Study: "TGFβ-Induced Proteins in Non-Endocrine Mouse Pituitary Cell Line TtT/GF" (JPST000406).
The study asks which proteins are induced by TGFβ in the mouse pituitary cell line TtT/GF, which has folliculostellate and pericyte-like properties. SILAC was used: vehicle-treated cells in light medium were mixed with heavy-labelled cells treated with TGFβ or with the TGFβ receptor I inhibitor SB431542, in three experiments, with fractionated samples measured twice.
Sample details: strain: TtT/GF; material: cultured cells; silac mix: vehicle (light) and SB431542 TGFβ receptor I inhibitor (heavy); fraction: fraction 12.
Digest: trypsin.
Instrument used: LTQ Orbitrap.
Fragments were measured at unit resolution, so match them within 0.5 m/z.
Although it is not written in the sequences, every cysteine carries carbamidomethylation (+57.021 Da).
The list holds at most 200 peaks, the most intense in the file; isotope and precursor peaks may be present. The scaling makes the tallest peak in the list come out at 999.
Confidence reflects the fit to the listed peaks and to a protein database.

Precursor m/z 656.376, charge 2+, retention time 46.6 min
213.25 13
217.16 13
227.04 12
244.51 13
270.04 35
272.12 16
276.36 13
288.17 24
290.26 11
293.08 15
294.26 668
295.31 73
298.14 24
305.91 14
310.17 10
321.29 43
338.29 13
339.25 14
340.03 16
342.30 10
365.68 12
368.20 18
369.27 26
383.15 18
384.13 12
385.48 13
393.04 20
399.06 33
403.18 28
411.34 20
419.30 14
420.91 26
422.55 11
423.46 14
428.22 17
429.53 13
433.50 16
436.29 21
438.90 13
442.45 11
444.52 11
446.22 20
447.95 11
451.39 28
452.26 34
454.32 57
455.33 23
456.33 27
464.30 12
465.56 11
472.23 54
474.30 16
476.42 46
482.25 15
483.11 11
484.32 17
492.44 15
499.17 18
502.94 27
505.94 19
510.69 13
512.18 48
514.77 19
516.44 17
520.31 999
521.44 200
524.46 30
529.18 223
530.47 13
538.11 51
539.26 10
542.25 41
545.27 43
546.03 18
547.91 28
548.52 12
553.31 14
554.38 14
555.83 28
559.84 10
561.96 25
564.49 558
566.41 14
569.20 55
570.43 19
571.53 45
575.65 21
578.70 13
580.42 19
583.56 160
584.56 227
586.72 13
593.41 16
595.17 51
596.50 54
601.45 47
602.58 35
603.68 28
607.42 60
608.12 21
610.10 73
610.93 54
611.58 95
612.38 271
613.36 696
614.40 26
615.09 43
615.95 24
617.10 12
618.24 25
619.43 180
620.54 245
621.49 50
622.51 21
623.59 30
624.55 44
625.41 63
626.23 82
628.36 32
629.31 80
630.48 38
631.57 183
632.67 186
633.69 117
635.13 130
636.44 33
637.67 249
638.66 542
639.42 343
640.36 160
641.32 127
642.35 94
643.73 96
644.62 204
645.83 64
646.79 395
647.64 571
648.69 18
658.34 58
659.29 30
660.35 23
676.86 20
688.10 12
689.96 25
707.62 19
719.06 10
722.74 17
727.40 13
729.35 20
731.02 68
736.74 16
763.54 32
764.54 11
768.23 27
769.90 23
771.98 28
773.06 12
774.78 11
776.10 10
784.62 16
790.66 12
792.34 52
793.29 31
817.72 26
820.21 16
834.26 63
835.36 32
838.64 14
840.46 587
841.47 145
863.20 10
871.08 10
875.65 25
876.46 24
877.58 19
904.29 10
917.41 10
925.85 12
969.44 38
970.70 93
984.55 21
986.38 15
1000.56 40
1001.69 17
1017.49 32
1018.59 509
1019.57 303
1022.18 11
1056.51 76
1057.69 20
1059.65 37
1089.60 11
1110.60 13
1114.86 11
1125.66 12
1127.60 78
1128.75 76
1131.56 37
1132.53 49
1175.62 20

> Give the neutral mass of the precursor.
1310.737 Da; that is (m/z − 1.00728) times 2.

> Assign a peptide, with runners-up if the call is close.
ALASEWK(+6.02)PEIR(+6.02)
Reliability: near certain

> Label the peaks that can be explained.
  294.26 y2
  454.32 b5-H2O
  455.33 b5-H2O+i
  472.23 b5
  520.31 y4
  521.44 y4+i
  529.18 y8²⁺
  564.49 y9²⁺
  636.44 y5-H2O
  647.64 p-H2O²⁺
  792.34 b7
  793.29 b7+i
  840.46 y6
  841.47 y6+i
  1000.56 b9-H2O
  1001.69 b9-H2O+i
  1018.59 b9
  1019.57 b9+i
  1056.51 y8
  1057.69 y8+i
  1127.60 y9
  1131.56 b10

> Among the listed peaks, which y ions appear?
y2, y4, y6, y8 and y9.

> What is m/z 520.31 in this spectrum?
The identity of the m/z 520.31 peak is y4: the last 4 residues (PEIR), charge 1+.

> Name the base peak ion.
The peak at m/z 520.31 belongs to y4, i.e. the last 4 residues (PEIR), charge 1+.

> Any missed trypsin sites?
None were missed.